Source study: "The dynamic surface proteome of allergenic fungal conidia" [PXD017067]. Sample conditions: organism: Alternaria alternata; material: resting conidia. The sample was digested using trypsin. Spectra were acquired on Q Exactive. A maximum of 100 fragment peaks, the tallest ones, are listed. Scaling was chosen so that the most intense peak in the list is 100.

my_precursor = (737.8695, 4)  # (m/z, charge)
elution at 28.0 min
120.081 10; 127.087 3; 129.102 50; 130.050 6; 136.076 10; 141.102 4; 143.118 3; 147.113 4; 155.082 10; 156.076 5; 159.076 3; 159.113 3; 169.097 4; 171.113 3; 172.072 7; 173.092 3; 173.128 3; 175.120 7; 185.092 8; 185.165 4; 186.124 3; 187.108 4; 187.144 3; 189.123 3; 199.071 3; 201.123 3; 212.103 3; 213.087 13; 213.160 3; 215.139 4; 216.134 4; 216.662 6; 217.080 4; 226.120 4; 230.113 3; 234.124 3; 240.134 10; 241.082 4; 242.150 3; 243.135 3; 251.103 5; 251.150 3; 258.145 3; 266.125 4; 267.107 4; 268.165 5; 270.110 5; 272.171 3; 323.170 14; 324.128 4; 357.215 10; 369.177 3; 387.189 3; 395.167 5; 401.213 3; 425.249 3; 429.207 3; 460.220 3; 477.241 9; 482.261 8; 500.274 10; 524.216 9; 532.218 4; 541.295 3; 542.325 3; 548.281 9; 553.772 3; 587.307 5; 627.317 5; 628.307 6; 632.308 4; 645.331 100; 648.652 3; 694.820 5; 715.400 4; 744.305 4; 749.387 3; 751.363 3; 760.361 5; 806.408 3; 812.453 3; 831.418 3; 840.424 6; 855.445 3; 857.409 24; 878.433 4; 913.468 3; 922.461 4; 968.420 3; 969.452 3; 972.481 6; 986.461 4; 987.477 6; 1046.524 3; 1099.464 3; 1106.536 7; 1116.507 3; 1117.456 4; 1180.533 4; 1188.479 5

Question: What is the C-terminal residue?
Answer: Arginine (R)

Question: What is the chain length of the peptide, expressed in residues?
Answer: Length: 26 residues.

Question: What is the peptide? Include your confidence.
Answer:
1. [+42.0106]-SEKLSKNFETLQLHAGHEPDPATNSR (confidence 99%)

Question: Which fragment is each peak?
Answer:
120.081,immonium F
130.050,b1
141.102,int. PA-CO
155.082,int. AT-H2O
169.097,int. PA
173.092,int. AT
173.128,int. LS-CO
175.120,y1
185.092,b3-H2O++
187.144,int. TL-CO
201.123,int. LS
213.087,int. PD
215.139,int. TL
216.134,int. SK
240.134,int. EK-H2O
241.082,b2-H2O
242.150,int. LQ
251.150,int. LH
258.145,int. EK
266.125,y5-NH3++
267.107,int. HE
323.170,y6++
369.177,b3-H2O
387.189,b3
395.167,int. AGHE
429.207,y8++
460.220,y4-NH3
477.241,y4
482.261,b4-H2O
500.274,b4
548.281,y5
587.307,b5
627.317,y6-H2O
628.307,y6-NH3
645.331,y6
694.820,y13++
715.400,b6
751.363,y14++
760.361,y7
857.409,y8
913.468,b16++
922.461,y17++
986.461,y9
1046.524,b18++
1180.533,y11

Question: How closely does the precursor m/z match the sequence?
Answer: The theoretical value, m/z 737.8679, yields a relative error of +2.2 ppm.

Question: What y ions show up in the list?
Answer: y1, y4, y5, y6, y7, y8, y9, y11, y13, y14 and y17.

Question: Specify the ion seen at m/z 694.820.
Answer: m/z 694.820 is labelled y13++, which refers to the last 13 residues (HAGHEPDPATNSR), charge 2+.